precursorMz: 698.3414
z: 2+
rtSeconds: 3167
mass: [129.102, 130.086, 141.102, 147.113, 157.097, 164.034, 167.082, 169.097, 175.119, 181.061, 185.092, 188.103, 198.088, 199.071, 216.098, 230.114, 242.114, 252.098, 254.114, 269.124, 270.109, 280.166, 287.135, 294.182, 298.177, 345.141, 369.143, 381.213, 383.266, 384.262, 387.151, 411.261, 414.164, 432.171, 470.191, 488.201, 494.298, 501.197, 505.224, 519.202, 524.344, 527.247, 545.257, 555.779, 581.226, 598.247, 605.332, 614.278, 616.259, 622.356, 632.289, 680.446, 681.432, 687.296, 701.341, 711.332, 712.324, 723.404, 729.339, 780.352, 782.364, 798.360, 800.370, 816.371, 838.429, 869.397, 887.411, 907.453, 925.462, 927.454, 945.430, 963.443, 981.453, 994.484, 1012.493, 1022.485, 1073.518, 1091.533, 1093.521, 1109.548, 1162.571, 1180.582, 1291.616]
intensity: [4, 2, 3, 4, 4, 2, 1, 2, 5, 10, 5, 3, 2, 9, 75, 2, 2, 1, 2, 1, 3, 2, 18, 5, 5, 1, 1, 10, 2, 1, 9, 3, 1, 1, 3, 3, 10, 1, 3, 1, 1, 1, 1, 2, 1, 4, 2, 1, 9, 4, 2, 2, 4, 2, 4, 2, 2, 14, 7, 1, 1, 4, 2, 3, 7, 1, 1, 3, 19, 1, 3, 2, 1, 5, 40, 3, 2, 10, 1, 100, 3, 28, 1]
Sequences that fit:
#1 SQAPSSDTQLSFK: secure
Modifications: none
Share of listed intensity explained: 79%
Cleavages seen: 11 of 12
Measured neutral mass: 1394.668 Da
Ions assigned: {"147.11": "y_1", "294.18": "y_2", "381.21": "y_3", "494.30": "y_4", "622.36": "y_5", "723.40": "y_6", "838.43": "y_7", "925.46": "y_8", "1012.49": "y_9", "1109.55": "y_10", "1180.58": "y_11", "216.10": "b_2", "287.14": "b_3", "129.10": "y_1-H2O", "130.09": "y_1-NH3", "605.33": "y_5-NH3", "907.45": "y_8-H2O", "994.48": "y_9-H2O", "1091.53": "y_10-H2O", "1162.57": "y_11-H2O", "1291.62": "y_12-NH3", "198.09": "b_2-H2O", "199.07": "b_2-NH3", "269.12": "b_3-H2O", "270.11": "b_3-NH3", "188.10": "a_2", "141.10": "internal AP-CO", "157.10": "internal PS-CO", "167.08": "internal PS-H2O", "169.10": "internal AP", "185.09": "internal PS", "230.11": "internal TQ", "345.14": "internal DTQ", "387.15": "internal PSSD", "432.17": "internal SDTQ", "488.20": "internal PSSDT", "616.26": "internal PSSDTQ"}

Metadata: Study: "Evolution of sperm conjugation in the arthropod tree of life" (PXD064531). The sample: organism: Cuerna striata; material: spermatostyles (pooled from several males); extract: SDS-PAGE gel slice, in-gel tryptic digest; fraction: gel slice 2. Protein cleavage by trypsin. What were the spectra measured on? Orbitrap Fusion Lumos.